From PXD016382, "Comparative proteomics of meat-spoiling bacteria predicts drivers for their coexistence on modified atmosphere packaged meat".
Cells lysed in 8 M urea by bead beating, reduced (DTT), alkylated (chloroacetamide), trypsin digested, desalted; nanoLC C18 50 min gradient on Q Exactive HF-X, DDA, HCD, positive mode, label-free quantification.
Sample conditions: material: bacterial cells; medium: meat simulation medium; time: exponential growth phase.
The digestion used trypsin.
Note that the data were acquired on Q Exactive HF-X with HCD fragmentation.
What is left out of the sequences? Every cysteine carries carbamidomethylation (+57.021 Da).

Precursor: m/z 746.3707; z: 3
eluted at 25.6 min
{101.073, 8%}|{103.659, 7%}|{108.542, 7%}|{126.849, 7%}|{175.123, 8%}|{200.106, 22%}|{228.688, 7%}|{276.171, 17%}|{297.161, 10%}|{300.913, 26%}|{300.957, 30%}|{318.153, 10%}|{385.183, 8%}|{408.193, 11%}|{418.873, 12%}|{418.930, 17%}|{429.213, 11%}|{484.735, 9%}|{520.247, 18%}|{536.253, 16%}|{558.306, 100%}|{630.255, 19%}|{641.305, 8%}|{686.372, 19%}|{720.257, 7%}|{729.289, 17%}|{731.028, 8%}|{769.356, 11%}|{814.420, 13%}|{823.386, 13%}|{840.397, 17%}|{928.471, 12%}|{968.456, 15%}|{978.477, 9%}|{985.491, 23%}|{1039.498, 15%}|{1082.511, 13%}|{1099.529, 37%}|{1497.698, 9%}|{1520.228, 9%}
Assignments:
y_1 175.123
y_2 276.171
y_5 558.306
y_6 686.372
y_7 814.420
y_8 928.471
y_9 985.491
y_10 1099.529
b_6 641.305
b_7 769.356
b_8 840.397
b_9 968.456
b_10 1039.498
y_9-NH3^2 484.735
y_10-NH3 1082.511
b_4-H2O 408.193
b_5-H2O 536.253
internal AQ 200.106
internal PAQ 297.161
immonium Q 101.073
Best match: EPAQQSQAQAVNGNQQPNATR (firm)
Modifications: none
Elemental formula: C89H145N33O35
Precursor error: +14.4 ppm
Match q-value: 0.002
Protein match: Cell division protein SepF (sepF, A0A1D2LWH4)
Position in protein: 33-53
Order taken from the database: E1-S6, P17-A19